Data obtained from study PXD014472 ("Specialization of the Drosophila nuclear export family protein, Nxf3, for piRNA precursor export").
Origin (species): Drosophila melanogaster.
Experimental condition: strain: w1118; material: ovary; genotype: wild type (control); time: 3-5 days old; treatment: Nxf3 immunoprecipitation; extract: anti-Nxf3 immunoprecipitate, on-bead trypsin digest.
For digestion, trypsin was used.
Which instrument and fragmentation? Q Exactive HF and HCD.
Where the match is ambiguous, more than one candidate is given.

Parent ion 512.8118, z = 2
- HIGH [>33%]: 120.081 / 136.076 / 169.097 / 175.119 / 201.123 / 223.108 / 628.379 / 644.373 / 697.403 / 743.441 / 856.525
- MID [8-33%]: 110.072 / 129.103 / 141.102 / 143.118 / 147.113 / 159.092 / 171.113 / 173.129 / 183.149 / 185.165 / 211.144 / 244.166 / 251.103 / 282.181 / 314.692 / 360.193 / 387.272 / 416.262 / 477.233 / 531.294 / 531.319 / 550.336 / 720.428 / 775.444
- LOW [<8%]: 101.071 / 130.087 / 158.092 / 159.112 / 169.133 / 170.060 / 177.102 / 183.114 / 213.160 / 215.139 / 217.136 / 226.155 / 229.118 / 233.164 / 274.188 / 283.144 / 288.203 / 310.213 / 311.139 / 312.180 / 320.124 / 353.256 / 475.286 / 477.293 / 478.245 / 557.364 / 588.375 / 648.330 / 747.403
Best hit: APLVLDQLR [99%]
Formula: C46H81N13O13
Mass error: +1.3 ppm
Explained intensity: 29%
Bonds covered: 8 of 8
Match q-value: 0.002
Measured neutral mass: 1023.609 Da
Cleavage: one end was not made by the enzyme
Residues the ladder does not order: none
Peak identities: imm Q (101.071), a2 (141.102), y1-NH3 (158.092), b2 (169.097), y1 (175.119), b3 (282.181), y2 (288.203), internal PLV (310.213), y3 (416.262), y8++ (477.293), y4 (531.294), y5 (644.373), y6 (743.441), y7 (856.525)